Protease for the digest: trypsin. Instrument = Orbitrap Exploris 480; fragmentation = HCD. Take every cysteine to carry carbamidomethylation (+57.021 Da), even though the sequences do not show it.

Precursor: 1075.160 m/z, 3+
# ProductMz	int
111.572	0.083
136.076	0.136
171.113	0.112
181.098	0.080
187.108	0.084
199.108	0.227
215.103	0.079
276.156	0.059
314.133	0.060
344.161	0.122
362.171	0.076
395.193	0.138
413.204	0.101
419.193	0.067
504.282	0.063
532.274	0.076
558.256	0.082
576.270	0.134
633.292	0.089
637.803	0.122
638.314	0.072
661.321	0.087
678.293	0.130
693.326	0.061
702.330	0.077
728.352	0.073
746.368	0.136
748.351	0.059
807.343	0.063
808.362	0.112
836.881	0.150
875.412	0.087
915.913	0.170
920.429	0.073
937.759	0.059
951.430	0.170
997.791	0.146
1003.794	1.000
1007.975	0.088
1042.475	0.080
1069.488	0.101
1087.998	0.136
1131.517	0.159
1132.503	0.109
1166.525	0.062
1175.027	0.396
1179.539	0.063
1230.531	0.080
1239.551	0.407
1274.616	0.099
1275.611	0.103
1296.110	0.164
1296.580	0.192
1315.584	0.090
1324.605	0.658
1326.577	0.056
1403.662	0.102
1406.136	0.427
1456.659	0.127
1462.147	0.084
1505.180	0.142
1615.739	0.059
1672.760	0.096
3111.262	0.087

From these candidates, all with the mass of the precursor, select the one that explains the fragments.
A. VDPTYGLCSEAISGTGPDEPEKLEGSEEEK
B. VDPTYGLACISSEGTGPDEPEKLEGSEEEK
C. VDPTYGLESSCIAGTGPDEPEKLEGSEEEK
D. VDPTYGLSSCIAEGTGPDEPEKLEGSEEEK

C, that is, VDPTYGLESSCIAGTGPDEPEKLEGSEEEK. Matched b and y ions stand at 24 for A, 24 for B, 30 for C and 24 for D.

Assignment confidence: near certain
Peak assignments:
Imm-Y: 136.076
internal GL: 171.113
internal PT-H2O: 181.098
a2: 187.108
internal PT: 199.108
b2: 215.103
y2: 276.156
internal DPT: 314.133
internal PTY-H2O: 344.161
internal PTY: 362.171
b4-H2O: 395.193
b4: 413.204
internal PTYG: 419.193
b5-H2O: 558.256
b5: 576.270
b6: 633.292
y11²⁺: 637.803
internal PTYGLE: 661.321
y6: 678.293
y12-H2O²⁺: 693.326
y12²⁺: 702.330
b7-H2O: 728.352
b7: 746.368
y7: 807.343
y14²⁺: 808.362
y15²⁺: 836.881
b8: 875.412
y17²⁺: 915.913
y8: 920.429
y18²⁺: 951.430
y28³⁺: 1003.794
y19²⁺: 1007.975
prec-NH3³⁺: 1069.488
y20²⁺: 1087.998
y21²⁺: 1131.517
y22-NH3²⁺: 1166.525
y22²⁺: 1175.027
y23-H2O²⁺: 1230.531
y23²⁺: 1239.551
y11: 1274.616
y11 isotope: 1275.611
y24²⁺: 1296.110
y25-H2O²⁺: 1315.584
y25²⁺: 1324.605
y12: 1403.662
y26²⁺: 1406.136
y27²⁺: 1456.659
y28²⁺: 1505.180
y14: 1615.739
y15: 1672.760